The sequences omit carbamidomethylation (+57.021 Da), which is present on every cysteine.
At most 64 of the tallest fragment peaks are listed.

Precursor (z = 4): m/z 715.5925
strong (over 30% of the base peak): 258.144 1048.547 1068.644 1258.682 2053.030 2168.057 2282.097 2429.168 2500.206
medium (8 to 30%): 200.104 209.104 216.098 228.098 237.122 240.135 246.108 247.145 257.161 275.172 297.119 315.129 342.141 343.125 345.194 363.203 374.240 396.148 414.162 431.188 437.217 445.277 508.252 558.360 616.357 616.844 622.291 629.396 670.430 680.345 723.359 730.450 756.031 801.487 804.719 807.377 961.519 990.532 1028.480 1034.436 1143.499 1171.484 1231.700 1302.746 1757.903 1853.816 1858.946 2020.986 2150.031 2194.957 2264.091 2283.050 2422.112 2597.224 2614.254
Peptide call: SGTNAFNN[Deamidated]GHTYQAHPISCATALAVQK
Conf.: 75%
Lower-ranked matches: SGTNAFN[Deamidated]NGHTYQAHPISCATALAVQK [15%]
The peaks do not settle the modification site.
Measured neutral mass: 2858.341 Da
Peak assignments (first sequence): internal QA (200.104), internal AH (209.104), internal TN (216.098), b3-H2O (228.098), b3 (246.108), y2-H2O (257.161), y2-NH3 (258.144), y2 (275.172), b4-H2O (342.141), b4-NH3 (343.125), y3 (374.240), b5-NH3 (414.162), b5 (431.188), y4 (445.277), y5 (558.360), y6 (629.396), y20 3+ (723.359), y7 (730.450), y8 (801.487), y9 (961.519), y10 (1048.547), y12 (1258.682), y16 (1757.903), y17 (1858.946), y19 (2053.030), y20-H2O (2150.031), y20 (2168.057), y21-H2O (2264.091), y21 (2282.097), y22 (2429.168), y23 (2500.206), y24-NH3 (2597.224), y24 (2614.254)

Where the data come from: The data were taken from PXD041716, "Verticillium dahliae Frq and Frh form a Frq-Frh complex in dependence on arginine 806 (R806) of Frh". The sample derives from Verticillium dahliae JR2. Cleavage enzyme: trypsin. Instrument | Q Exactive HF. Processing: isotope clusters collapsed and converted to charge 1; other peaks left as measured.